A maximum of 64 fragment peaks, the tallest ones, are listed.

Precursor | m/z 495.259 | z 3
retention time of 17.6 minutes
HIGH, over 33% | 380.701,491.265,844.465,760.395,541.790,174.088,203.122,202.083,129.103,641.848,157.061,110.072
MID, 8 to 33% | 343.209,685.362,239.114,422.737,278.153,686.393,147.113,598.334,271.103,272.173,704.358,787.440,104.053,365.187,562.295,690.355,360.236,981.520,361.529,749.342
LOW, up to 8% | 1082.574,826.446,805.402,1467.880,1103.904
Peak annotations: 272.173 = y2+ +PR, 343.209 = y3+ +A, 686.393 = y7+, 787.440 = y8+ +T, 844.465 = y9+ +G, 422.737 = y9++, 981.520 = y10+ +H, 491.265 = y10++, 1082.574 = y11+ +T, 541.790 = y11++, 598.334 = y12++ +I, 641.848 = y13++ +S, 685.362 = y14++ +S, 202.083 = b2+ +NS, 826.446 = y9-H2O+, 271.103 = b3-H2O+, 174.088 = a2+, 239.114 = int TH, 110.072 = imm. H
Putative IDs:
- NSSITHGTGGTKAPR (prob. 99%)
Modifications: none | Molecular formula: C60H102N22O22 | Protein: DENN domain-containing protein 2B (Dennd2b, Q924W7)

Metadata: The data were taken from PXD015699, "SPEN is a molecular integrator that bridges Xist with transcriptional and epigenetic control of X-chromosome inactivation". The biological material was derived from Mus musculus. Experimental condition: material: nuclear extract; extract: GFP-trap immunoprecipitate. Enzyme: trypsin. MS instrument: Q Exactive HF-X | fragmentation: HCD.